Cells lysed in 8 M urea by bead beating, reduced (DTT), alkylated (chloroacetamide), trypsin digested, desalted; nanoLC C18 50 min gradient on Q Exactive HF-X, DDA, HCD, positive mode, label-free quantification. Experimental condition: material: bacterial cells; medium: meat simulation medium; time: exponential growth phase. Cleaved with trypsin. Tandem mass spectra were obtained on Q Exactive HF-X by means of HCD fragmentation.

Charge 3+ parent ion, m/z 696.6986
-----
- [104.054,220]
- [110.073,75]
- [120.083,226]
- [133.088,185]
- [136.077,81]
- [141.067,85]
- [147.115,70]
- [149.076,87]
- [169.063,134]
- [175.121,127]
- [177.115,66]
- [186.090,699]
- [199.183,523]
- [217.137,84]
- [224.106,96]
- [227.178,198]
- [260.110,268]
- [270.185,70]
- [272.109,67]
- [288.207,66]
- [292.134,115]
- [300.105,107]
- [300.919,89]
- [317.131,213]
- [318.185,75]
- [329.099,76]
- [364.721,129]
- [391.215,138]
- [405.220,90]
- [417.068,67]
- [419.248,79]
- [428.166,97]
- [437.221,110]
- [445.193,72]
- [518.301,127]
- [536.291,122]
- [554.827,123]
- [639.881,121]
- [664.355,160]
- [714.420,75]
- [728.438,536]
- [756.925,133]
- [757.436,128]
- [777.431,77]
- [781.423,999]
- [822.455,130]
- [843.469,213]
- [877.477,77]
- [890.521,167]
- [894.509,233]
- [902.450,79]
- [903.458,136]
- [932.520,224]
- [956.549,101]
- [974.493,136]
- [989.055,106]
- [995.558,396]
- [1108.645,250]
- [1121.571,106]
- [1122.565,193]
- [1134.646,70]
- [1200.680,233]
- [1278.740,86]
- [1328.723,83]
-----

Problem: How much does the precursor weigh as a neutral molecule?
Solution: 2087.074 Da, which is the difference m/z − 1.00728 multiplied by 3.

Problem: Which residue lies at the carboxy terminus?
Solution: R, that is, arginine.

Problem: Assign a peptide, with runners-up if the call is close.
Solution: ANMQMSFGLLTLPHQLMR, secure, 99%

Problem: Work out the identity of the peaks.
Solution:
  175.121 y1
  419.248 y3
  781.423 y6
  391.215 y6^2+
  894.509 y7
  995.558 y8
  1108.645 y9
  554.827 y9^2+
  1278.740 y11
  639.881 y11^2+
  756.925 y13^2+
  822.455 y14^2+
  186.090 b2
  317.131 b3
  445.193 b4
  877.477 y7-NH3
  169.063 b2-NH3
  300.105 b3-NH3
  428.166 b4-NH3
  260.110 internal MQ
  292.134 internal SFG
  318.185 internal FGL
  405.220 internal SFGL
  104.054 immonium M
  110.073 immonium H
  120.083 immonium F
Probably co-isolated: IIADLHVQPFIDPLTEIR (3+), giving b2 227.178, y2 288.207, y4 518.301, y6 728.438, y7 843.469, b8 890.521, y8 956.549, b10 1134.646, y10 1200.680